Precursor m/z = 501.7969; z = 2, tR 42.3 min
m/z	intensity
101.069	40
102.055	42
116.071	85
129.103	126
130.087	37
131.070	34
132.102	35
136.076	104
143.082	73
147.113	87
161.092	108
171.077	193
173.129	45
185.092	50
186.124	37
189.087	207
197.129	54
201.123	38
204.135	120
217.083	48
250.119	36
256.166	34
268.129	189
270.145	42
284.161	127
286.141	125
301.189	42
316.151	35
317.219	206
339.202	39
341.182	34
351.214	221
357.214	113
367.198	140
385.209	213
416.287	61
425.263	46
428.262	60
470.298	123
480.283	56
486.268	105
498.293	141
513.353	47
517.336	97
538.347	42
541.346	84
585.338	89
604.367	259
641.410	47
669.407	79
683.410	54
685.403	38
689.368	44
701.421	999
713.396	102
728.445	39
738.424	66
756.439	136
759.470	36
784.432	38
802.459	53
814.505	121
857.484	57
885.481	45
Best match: STLPSTVLGK (99%)
PTMs: none | Theoretical neutral mass: 1001.5757 Da | Precursor error: +3.5 ppm | Explained intensity: 61% | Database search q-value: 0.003 | Source protein: Glucocorticoid modulatory element-binding protein 2 (GMEB2, Q9UKD1) | Position in protein: 403-412 | Taxon: Homo sapiens
Fragment matches: {"147.113": "y1", "204.135": "y2", "317.219": "y3", "416.287": "y4", "517.336": "y5", "604.367": "y6", "701.421": "y7", "351.214": "y7++", "814.505": "y8", "189.087": "b2", "129.103": "y1-H2O", "130.087": "y1-NH3", "186.124": "y2-H2O", "683.410": "y7-H2O", "171.077": "b2-H2O", "284.161": "b3-H2O", "161.092": "a2", "173.129": "internal TV-CO", "185.092": "internal PS", "201.123": "internal TV", "268.129": "internal PST-H2O", "286.141": "internal PST", "385.209": "internal PSTV", "498.293": "internal PSTVL"}

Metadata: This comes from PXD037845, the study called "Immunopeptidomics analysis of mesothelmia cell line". organism=Homo sapiens. Enzyme field: none; sample not digested. MS used: Orbitrap Fusion.